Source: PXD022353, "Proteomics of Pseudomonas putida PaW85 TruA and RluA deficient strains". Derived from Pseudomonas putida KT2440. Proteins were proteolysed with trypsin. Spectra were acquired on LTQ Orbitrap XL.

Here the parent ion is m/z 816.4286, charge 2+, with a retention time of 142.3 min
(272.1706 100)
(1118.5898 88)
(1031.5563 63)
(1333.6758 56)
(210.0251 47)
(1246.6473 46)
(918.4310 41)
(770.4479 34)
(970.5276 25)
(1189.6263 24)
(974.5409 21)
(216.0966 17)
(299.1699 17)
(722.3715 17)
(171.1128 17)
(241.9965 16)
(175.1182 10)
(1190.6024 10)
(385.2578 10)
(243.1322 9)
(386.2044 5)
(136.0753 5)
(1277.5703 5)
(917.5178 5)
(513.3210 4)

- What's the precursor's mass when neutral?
  Applying (m/z − 1.00728) × 2 yields 1630.843 Da.

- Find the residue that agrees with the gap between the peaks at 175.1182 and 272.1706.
  The gap is 97.0524, which matches proline (P), residue mass 97.0528.

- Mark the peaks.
  y1 (175.1182), y2 (272.1706), y3 (385.2578), y7 (770.4479), y8 (917.5178), y9 (974.5409), y10 (1031.5563), y11 (1118.5898), y12 (1189.6263), y13 (1246.6473), y14 (1333.6758), b2 (171.1128), b3 (299.1699), b4 (386.2044), y15-H2O++ (722.3715), QS internal (216.0966)

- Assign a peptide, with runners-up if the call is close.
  {"VAQSGASGGFGSIQIPR": "99%"}

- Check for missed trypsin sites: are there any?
  It has none.

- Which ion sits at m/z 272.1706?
  The ion observed at m/z 272.1706 is y2. It represents the last 2 residues (PR), charge 1+.

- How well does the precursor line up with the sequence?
  The m/z calculates to 816.4286, so the error is 0.0 ppm.